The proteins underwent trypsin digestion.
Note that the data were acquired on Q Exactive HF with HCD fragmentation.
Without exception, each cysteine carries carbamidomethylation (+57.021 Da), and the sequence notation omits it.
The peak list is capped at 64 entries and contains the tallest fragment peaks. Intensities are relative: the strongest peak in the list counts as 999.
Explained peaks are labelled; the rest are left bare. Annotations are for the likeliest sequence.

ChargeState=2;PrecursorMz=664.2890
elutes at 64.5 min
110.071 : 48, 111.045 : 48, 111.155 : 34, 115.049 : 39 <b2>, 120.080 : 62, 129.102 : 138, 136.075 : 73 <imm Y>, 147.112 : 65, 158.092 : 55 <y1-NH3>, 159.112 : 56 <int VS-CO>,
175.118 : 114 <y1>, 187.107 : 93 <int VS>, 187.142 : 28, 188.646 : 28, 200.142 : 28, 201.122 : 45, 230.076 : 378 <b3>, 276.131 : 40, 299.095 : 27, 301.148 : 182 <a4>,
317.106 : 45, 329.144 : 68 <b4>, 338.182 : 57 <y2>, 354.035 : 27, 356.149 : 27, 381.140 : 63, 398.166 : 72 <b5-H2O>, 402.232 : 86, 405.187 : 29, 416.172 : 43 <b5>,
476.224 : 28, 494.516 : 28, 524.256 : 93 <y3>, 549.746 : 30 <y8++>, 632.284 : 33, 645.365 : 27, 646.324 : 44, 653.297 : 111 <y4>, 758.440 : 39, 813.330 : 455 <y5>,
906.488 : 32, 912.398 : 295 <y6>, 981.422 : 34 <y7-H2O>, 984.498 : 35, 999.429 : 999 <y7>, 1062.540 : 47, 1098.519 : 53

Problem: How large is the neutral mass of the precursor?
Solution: The m/z less the proton mass (1.00728), all multiplied by 2, is 1326.563 Da.

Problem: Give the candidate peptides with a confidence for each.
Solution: GGDVSVCEWYR - 0.99

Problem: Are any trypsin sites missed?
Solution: It has none.